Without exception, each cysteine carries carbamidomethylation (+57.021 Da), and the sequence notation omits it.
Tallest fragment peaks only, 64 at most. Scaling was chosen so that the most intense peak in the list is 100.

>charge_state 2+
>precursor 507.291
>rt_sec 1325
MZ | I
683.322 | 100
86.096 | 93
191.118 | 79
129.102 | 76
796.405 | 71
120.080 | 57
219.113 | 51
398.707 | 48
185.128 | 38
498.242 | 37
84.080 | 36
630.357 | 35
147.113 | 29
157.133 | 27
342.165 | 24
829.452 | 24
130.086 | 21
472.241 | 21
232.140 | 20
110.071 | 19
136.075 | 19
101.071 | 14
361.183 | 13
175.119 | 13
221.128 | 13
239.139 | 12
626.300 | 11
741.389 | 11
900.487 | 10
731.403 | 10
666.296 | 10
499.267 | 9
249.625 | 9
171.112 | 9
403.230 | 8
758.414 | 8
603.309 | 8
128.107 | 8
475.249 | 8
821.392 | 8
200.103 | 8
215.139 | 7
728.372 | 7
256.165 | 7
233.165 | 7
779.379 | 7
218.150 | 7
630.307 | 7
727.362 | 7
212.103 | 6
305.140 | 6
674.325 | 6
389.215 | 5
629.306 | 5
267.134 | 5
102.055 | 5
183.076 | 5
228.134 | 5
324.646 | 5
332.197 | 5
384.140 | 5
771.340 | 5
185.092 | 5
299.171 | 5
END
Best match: IAAQGGINAAK (prob. 99%)
Mods: none | Molecular formula: C43H76N14O14 | Matched intensity: 36% | Bonds covered: 7 of 10 | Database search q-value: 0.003 | Source protein: succinate dehydrogenase (sdhA, A0A0S3UKA6) | Residues: 76-86 | Organism: Prevotella intermedia | Precursor neutral mass: 1012.567 Da | Termini: one end was not made by the enzyme
Identified fragments: 147.113 = y(1), 218.150 = y(2), 403.230 = y(4), 630.357 = y(7), 758.414 = y(8), 829.452 = y(9), 900.487 = y(10), 185.128 = b(2), 256.165 = b(3), 129.102 = y(1)-H2O, 130.086 = y(1)-NH3, 741.389 = y(8)-NH3, 157.133 = a(2), 228.134 = internal GGI, 299.171 = internal INA, 84.080 = immonium K-NH3, 86.096 = immonium L/I, 101.071 = immonium Q

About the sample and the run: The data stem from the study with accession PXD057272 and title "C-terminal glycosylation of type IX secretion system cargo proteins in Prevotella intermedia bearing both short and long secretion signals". Material from Prevotella intermedia ATCC 25611 = DSM 20706 was analysed. Recorded for this sample: strain: ATCC 25611; medium: brain-heart infusion and tryptic soy broth with hemin, vitamin K and cysteine; time: 24 h growth. The peptides result from digestion with trypsin. MS instrument: Orbitrap Fusion Lumos.